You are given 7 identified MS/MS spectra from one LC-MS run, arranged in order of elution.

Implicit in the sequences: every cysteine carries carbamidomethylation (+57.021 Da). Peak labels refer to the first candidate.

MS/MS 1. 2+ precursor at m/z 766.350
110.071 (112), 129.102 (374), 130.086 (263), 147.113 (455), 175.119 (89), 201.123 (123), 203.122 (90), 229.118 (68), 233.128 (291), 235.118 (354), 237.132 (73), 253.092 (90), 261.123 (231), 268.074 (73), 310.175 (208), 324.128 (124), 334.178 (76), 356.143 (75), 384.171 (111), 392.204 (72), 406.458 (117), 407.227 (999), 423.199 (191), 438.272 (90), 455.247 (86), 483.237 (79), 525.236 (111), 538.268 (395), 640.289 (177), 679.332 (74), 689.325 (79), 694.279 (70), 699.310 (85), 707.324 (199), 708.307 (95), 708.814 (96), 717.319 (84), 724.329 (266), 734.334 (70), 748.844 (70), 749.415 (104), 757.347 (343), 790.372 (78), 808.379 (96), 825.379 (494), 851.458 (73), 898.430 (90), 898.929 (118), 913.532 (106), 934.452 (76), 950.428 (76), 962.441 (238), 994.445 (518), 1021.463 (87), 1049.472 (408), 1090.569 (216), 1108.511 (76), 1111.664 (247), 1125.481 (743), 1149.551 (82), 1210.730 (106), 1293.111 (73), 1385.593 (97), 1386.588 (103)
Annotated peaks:
110.071,H immonium
129.102,y1-18
130.086,y1-17
147.113,y1
233.128,int. PY-28
237.132,b2
261.123,int. PY
310.175,y2
384.171,b3
407.227,y3
483.237,b4
525.236,y9(2+)
538.268,y4
679.332,a6
689.325,b6-18
707.324,b6
708.307,y12-17(2+)
708.814,y12-17(2+) iso1
724.329,y6
757.347,prec-18(2+)
790.372,b7-18
808.379,b7
825.379,y7
962.441,y8
994.445,b9
1049.472,y9
1125.481,b10
1385.593,b12
1386.588,b12 iso1
Hits:
* VHM(+15.99)VSHTGEMPYK: 90%
PTMs: oxidation on M3 | Explained intensity: 67% | Precursor neutral mass: 1530.685 Da

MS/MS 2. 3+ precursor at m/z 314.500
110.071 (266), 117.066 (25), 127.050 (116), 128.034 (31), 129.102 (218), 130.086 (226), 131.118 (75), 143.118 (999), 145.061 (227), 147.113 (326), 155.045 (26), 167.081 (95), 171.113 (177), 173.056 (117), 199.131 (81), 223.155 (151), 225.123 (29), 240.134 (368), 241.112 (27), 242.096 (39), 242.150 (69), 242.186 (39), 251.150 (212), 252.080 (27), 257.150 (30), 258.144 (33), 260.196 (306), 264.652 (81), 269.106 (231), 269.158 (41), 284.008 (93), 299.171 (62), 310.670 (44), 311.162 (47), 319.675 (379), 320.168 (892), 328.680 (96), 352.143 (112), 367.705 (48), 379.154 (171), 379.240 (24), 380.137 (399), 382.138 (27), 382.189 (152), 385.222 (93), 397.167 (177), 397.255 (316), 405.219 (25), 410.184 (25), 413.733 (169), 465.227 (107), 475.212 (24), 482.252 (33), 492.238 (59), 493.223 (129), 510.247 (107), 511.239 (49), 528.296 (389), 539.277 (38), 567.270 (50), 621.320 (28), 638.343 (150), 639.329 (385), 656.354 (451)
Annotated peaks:
110.071,H immonium
129.102,y1-18
130.086,y1-17
143.118,int. GL-28
145.061,a2
147.113,y1
155.045,b2-18
171.113,int. GL
173.056,b2
199.131,y3(2+)
223.155,int. HI-28
241.112,int. MH-28
242.150,int. LQ
242.186,y2-18
251.150,int. HI
257.150,y6(3+)
258.144,a3
260.196,y2
264.652,y4(2+)
269.106,int. MH
299.171,int. GLQ
320.168,y5-17(2+)
328.680,y5(2+)
382.189,int. MHI
385.222,y6(2+)
397.167,b4-17
397.255,y3
405.219,y7-17(2+)
413.733,y7(2+)
510.247,int. LQMH
528.296,y4
639.329,y5-17
656.354,y5
Hits:
* N(+0.98)GLQMHIK: 99%
PTMs: deamidation on N1 | Explained intensity: 71% | Precursor neutral mass: 940.478 Da

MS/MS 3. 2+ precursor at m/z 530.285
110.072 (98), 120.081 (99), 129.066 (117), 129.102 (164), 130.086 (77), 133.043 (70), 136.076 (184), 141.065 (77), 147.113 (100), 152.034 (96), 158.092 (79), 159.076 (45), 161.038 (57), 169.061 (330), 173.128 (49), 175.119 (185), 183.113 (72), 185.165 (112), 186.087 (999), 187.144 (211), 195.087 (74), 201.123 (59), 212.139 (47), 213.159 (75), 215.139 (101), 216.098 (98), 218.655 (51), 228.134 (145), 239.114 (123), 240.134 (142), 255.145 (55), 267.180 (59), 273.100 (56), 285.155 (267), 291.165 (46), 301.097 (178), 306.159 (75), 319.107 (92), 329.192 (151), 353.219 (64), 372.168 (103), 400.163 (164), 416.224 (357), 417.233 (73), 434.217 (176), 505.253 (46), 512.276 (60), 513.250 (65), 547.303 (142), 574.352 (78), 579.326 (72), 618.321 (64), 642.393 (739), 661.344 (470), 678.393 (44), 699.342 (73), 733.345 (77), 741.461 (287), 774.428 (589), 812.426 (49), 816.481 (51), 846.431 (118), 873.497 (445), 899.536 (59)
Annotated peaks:
158.092,a2
169.061,b2-17
175.119,y1
186.087,b2
285.155,b3
306.159,y2
434.217,y3
547.303,y4
661.344,y5
774.428,y6
873.497,y7
Hits:
* GQVLNIQMR with an M+1 precursor: 90%
PTMs: none | Explained intensity: 39% | Precursor neutral mass: 1058.555 Da (M+1 peak)

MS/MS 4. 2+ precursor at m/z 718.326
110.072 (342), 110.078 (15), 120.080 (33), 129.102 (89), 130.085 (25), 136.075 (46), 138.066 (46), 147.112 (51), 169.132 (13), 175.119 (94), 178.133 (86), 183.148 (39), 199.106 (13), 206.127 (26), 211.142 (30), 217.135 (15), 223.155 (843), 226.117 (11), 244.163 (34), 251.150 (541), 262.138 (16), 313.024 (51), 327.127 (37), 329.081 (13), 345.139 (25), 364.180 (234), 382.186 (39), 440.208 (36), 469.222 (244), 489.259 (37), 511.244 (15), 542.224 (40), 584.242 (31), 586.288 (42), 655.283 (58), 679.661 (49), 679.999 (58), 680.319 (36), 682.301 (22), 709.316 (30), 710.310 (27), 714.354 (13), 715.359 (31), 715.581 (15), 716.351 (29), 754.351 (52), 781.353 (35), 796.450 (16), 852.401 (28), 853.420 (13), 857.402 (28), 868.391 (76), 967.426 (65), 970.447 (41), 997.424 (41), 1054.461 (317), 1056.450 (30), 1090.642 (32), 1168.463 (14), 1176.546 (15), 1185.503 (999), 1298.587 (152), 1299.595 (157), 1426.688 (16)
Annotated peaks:
110.072,H immonium
136.075,Y immonium
175.119,y1
223.155,a2
251.150,b2
364.180,b3-18
382.186,b3
469.222,y3
584.242,y4
655.283,y5
682.301,b6
709.316,prec-18(2+)
754.351,y6
781.353,b7
852.401,b8
868.391,y7
967.426,b9
997.424,y8
1054.461,y9
1168.463,y10-17
1185.503,y10
1298.587,y11
1299.595,y11 iso1
Hits:
* HIMGQ(+0.98)NVADYMR: 95%
PTMs: deamidation on Q5 | Explained intensity: 78% | Precursor neutral mass: 1434.637 Da

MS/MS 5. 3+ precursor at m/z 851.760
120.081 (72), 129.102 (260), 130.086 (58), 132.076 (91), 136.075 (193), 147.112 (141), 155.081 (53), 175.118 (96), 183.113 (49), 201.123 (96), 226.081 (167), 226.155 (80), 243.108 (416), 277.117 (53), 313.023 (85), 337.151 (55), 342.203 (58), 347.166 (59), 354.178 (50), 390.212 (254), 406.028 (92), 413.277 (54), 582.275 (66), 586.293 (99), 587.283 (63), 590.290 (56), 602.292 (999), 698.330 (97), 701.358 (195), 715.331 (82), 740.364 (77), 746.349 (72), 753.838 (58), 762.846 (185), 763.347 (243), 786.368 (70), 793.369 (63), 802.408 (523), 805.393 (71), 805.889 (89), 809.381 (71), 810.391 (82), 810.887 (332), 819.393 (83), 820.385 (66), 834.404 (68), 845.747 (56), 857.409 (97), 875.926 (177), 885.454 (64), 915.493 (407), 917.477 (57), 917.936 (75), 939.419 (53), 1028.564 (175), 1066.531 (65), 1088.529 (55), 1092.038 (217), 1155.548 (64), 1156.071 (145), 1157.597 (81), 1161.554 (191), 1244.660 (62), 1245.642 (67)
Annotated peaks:
129.102,y1-18
130.086,y1-17
147.112,y1
183.113,int. TV-18
201.123,int. TV
226.081,b2-17
226.155,int. KP
243.108,b2
354.178,b3-17
390.212,y3
590.290,b10(2+)
602.292,y5
698.330,b12(2+)
701.358,y6
753.838,b13-18(2+)
762.846,b13(2+)
763.347,b13(2+) iso1
802.408,y7
810.391,b14-18(2+)
810.887,b14-17(2+)
819.393,b14(2+)
845.747,prec-17(3+)
857.409,y15-17(2+)
875.926,b15(2+)
915.493,y8
917.936,b16-17(2+)
1028.564,y9
1161.554,b10-18
1244.660,y11
Hits:
* NQKPKPENQDESELLTVPDGWK with an M+1 precursor: 90%
PTMs: none | Explained intensity: 67% | Precursor neutral mass: 2552.258 Da (M+1 peak)

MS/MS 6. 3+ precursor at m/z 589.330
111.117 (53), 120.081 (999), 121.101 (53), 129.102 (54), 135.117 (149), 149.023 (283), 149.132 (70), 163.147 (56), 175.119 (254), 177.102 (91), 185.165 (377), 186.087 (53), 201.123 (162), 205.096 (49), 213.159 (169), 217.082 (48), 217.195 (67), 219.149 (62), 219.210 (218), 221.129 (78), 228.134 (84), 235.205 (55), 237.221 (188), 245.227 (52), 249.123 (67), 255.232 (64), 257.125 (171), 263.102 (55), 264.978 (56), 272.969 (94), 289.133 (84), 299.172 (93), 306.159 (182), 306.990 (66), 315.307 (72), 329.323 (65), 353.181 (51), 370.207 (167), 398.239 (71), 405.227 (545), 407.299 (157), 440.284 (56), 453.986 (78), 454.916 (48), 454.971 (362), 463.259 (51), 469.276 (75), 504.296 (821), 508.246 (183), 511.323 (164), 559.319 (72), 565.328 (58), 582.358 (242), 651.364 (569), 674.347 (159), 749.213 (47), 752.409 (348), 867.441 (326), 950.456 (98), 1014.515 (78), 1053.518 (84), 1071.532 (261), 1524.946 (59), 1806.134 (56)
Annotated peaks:
120.081,F immonium
175.119,y1
177.102,int. GF-28
185.165,a2
186.087,int. NA
205.096,int. GF
213.159,b2
217.082,int. DT
221.129,int. TF-28
228.134,int. IN
249.123,int. TF
257.125,int. NAA
263.102,int. FD
289.133,y2-17
299.172,int. INA
306.159,y2
370.207,int. INAA
398.239,int. VINA
405.227,y3
440.284,b4
504.296,y4
511.323,b5
565.328,b6-17
582.358,b6
651.364,y5
752.409,y6
867.441,y7
1014.515,y8
1053.518,y9-18
1071.532,y9
Hits:
* LVINAALGFDTFVVMR: 90%
PTMs: none | Explained intensity: 66% | Precursor neutral mass: 1764.968 Da

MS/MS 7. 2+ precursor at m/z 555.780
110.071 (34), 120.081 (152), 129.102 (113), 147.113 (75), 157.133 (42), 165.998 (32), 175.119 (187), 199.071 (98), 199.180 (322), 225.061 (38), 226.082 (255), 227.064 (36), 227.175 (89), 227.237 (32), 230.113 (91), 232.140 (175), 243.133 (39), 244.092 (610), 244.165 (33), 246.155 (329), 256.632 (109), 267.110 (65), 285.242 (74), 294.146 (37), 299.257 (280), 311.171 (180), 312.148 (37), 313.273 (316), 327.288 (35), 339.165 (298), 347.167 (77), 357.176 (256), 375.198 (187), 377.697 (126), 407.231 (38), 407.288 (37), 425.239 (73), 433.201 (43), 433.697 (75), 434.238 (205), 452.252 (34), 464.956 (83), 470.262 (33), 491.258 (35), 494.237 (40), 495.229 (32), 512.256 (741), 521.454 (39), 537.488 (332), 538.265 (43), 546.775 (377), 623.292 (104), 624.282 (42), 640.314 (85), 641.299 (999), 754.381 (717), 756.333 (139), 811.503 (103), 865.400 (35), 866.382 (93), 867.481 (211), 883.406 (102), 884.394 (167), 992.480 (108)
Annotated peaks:
110.071,H immonium
175.119,y1
199.180,int. LL-28
226.082,b2-18
227.064,b2-17
227.175,int. LL
243.133,int. LE
244.092,b2
246.155,y2
256.632,y4(2+)
267.110,int. EH
312.148,y5-18(2+)
339.165,b3-18
357.176,b3
375.198,y3
377.697,y6(2+)
433.201,b7(2+)
434.238,y7(2+)
452.252,b4-18
470.262,b4
491.258,y8(2+)
495.229,y4-17
512.256,y4
546.775,prec-18(2+)
623.292,y5-18
641.299,y5
754.381,y6
865.400,b7
Hits:
* ENLLEHEAR: 99%
PTMs: none | Explained intensity: 63% | Precursor neutral mass: 1109.545 Da

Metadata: The sample comes from Homo sapiens. Proteolysis: trypsin. How were the ions fragmented? By HCD.